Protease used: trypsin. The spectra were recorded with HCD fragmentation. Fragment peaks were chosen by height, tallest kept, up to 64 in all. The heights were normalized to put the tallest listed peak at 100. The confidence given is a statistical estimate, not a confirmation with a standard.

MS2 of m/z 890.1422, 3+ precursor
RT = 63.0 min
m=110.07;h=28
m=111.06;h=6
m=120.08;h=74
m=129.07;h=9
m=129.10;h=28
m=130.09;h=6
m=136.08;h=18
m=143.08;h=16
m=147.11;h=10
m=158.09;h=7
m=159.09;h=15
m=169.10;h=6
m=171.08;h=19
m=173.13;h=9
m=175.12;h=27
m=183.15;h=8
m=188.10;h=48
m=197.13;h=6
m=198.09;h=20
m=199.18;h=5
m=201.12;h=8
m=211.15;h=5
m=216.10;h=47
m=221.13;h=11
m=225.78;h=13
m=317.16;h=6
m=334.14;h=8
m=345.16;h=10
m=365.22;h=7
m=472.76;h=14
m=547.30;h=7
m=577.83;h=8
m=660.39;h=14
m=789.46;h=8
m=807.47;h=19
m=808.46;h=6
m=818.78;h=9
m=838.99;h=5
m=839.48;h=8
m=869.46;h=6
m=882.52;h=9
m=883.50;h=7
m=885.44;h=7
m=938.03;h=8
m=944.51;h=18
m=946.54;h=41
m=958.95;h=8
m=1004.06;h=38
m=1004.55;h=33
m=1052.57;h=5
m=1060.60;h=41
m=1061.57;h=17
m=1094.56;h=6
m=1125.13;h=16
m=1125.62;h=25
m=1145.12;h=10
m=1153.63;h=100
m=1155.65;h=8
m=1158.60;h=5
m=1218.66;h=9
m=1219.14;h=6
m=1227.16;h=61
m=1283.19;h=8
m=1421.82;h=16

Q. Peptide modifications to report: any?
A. No, there is none to report.

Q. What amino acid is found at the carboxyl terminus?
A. Arginine, symbol R.

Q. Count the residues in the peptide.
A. 23 residues long.

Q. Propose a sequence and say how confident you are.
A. NTFGELDQSVRPVAPLHFLQMLR
Assignment confidence: 0.99

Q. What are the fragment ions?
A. immonium H (110.07); immonium F (120.08); y1-NH3 (158.09); int. AP (169.10); y1 (175.12); int. PL-CO (183.15); a2 (188.10); int. PV (197.13); b2-H2O (198.09); int. PL (211.15); b2 (216.10); int. FGE (334.14); b3-H2O (345.16); int. PVAP (365.22); y7++ (472.76); y4 (547.30); y9++ (577.83); y5 (660.39); y13++ (789.46); y6 (807.47); y14++ (838.99); y15++ (882.52); y16-NH3++ (938.03); y7 (944.51); y16++ (946.54); y17++ (1004.06); y18++ (1060.60); b19++ (1061.57); y19++ (1125.13); y19++ 13C (1125.62); y20-NH3++ (1145.12); y20++ (1153.63); y21-NH3++ (1218.66); y21++ (1227.16); y12 (1421.82)

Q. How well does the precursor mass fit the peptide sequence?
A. The calculated m/z comes out at 890.1391, for an error of +3.5 ppm.

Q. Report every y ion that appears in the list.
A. y1, y4, y5, y6, y7, y9, y12, y13, y14, y15, y16, y17, y18, y19, y20 and y21.